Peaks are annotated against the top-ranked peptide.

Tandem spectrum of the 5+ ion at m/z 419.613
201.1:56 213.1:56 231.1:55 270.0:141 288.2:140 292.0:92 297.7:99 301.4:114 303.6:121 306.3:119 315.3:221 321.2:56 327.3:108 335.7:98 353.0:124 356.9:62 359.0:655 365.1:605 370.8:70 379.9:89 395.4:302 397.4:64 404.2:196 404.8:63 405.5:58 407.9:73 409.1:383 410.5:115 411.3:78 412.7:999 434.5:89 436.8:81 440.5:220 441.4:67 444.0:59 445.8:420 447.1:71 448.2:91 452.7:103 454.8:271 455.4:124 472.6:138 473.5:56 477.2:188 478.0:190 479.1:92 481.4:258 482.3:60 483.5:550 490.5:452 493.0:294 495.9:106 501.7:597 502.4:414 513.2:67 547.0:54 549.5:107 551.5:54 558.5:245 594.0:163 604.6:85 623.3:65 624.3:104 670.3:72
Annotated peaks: 288.2 is y2 +LR, 670.3 is y6, 490.5 is y9^2 +ATH, 547.0 is y10^2 +L, 365.1 is y10^3, 604.6 is y11^2 +D, 292.0 is b2 +YK, 315.3 is b5^2 +HSL, 379.9 is b6^2 +E, 501.7 is b8^2 +ED, 558.5 is b9^2 +L, 594.0 is b10^2 +A, 411.3 is b3-H2O
Candidate: YKHSLEEDLATHTSGHLR
How sure: 99%
Mods: none
Intensity explained: 25%
Measured neutral mass: 2093.029 Da

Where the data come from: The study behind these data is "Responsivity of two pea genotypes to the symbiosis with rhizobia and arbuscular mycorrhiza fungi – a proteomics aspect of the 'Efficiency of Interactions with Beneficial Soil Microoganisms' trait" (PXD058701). This one is from Lathyrus oleraceus. The sample: strain: k-3358 (low responsive); material: root; treatment: Rhizobium leguminosarum bv. viciae RCAM 1026 + arbuscular mycorrhizal fungi; time: 4 weeks growth; medium: non-sterile soil. The proteins underwent trypsin digestion. Precursors were fragmented using CID; instrument: LTQ Orbitrap. Expect fragment mass errors of up to 0.5 m/z.